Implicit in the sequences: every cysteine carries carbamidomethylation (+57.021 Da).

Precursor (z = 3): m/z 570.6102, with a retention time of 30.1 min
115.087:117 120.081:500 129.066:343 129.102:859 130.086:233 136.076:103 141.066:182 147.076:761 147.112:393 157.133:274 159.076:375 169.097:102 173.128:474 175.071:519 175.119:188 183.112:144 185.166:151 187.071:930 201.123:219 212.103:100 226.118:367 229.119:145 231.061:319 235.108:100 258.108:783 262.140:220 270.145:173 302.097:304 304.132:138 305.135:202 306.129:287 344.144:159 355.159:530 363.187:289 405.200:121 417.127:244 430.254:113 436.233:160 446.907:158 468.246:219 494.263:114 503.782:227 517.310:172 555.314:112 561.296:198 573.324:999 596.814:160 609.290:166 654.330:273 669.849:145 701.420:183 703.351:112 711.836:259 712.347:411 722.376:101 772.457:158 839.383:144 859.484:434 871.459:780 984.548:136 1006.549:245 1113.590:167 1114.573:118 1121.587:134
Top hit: SSLDDADFSAKPITDK
Assignment confidence: very strong
Not ruled out: none
PTMs: none
Elemental formula: C73H116N18O29
Theoretical neutral mass: 1708.8156 Da
Explained intensity: 45%
Bonds covered: 13 of 15
Neutral mass: 1708.809 Da
Fragment ions: 120.081 [F immonium], 129.102 [y1-H2O], 130.086 [y1-NH3], 147.076 [a2], 147.112 [y1], 175.071 [b2], 262.140 [y2], 270.145 [b3-H2O], 302.097 [int(DDA)], 344.144 [int(LDD)], 363.187 [y3], 417.127 [int(DDAD)], 430.254 [y8(2+)], 503.782 [y9(2+)], 555.314 [y5-H2O], 561.296 [y10(2+)], 573.324 [y5], 596.814 [y11(2+)], 654.330 [y12(2+)], 701.420 [y6], 711.836 [y13(2+)], 772.457 [y7], 859.484 [y8], 1006.549 [y9], 1121.587 [y10]

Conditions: The peptides result from digestion with trypsin. Instrument used: Q Exactive. Fragmentation used: HCD.